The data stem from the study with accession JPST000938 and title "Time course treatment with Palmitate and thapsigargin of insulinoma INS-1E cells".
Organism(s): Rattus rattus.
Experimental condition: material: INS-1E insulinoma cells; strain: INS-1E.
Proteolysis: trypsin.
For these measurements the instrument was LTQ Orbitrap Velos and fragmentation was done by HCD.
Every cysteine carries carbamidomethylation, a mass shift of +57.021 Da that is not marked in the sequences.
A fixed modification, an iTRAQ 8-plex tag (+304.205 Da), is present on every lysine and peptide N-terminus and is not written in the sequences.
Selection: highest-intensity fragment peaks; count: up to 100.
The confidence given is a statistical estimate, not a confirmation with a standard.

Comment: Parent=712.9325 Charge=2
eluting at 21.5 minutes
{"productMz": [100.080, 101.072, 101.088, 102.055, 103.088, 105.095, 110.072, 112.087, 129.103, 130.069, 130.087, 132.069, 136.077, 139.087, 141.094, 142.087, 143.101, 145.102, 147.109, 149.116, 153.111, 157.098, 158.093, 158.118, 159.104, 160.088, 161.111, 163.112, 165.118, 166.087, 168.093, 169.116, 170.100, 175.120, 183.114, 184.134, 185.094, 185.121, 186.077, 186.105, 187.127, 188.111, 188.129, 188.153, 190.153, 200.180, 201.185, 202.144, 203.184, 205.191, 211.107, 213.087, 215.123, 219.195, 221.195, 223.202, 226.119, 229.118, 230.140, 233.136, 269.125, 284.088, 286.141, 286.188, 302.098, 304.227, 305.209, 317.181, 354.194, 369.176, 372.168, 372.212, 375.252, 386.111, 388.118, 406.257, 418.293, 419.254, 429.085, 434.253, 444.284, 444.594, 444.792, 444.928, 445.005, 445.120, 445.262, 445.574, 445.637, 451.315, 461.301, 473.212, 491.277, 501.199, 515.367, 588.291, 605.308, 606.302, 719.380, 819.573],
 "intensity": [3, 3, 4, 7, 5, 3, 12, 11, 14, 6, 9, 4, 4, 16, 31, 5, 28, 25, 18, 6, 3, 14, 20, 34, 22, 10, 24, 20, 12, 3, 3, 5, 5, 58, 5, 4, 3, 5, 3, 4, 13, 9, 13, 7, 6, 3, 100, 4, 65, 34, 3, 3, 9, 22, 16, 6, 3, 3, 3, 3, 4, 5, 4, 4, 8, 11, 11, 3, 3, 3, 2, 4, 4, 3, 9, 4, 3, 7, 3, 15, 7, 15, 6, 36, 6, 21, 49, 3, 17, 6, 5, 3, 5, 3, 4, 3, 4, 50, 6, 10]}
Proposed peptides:
#1 EGDIVKR 90%
PTMs: only the fixed ones; Elemental formula: C48[13C]14H109N17[15N]2O18; Monoisotopic mass: 1423.8608 Da; Explained intensity: 17%; Cleavages seen: 5 of 6; Neutral mass: 1423.850 Da
Marked peaks: 175.12 (y1), 606.30 (b3), 158.09 (y1-NH3), 434.25 (b1), 112.09 (imm R-NH3), 305.21 (cleaved tag), 819.57 (y4), 102.06 (imm E), 719.38 (b4), 491.28 (b2), 406.26 (a1), 588.29 (b3-H2O)